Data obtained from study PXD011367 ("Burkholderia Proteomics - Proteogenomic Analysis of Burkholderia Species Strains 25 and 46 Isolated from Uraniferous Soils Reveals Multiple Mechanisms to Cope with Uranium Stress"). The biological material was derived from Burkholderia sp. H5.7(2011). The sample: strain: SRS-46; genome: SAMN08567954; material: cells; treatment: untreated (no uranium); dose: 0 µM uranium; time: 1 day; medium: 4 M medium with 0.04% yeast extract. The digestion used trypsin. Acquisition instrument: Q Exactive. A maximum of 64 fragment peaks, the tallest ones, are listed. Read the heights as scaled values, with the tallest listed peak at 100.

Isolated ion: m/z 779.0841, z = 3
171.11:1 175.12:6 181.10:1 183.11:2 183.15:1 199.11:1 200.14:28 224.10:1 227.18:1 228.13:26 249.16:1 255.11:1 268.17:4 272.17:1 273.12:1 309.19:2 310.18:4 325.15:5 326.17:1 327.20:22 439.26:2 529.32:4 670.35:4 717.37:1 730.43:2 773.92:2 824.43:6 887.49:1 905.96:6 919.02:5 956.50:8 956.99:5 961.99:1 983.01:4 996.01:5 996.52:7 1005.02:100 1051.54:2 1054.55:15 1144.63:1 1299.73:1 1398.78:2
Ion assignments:
175.12,y1
529.32,y4
717.37,y12^2
773.92,y13^2
824.43,y14^2
905.96,y15^2
956.50,y16^2
1005.02,y17^2
1054.55,y18^2
228.13,b2
327.20,b3
996.01,y17-H2O^2
996.52,y17-NH3^2
309.19,b3-H2O
310.18,b3-NH3
670.35,b6-H2O
200.14,a2
171.11,internal-VA
181.10,internal-PT-H2O
199.11,internal-PT
Top hit: NLVPTYTLEEFVASLETPRR (prob. 90%)
Error: +3.6 ppm; Matched intensity: 84%; Backbone bonds with an ion: 9 of 19; Observed mass: 2334.230 Da